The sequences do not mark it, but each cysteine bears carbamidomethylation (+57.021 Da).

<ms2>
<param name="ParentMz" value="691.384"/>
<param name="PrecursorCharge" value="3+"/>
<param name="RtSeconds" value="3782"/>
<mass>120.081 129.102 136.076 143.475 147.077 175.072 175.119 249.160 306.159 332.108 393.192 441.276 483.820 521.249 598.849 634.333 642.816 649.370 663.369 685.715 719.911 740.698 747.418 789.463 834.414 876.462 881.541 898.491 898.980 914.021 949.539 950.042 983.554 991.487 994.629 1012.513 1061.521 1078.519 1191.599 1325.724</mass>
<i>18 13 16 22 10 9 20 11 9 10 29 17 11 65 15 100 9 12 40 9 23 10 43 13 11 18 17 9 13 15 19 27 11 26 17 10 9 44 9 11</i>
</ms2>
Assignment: unassigned
Neutral mass: 2071.130 Da

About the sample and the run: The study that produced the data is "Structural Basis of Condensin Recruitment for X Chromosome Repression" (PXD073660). The sample was obtained from Caenorhabditis elegans. Recorded for this sample: treatment: BS3 cross-linking; dose: 0.5 mM BS3; extract: in-gel trypsin digest of cross-linked bands. The protease here was trypsin. The measurements were made on Orbitrap Ascend.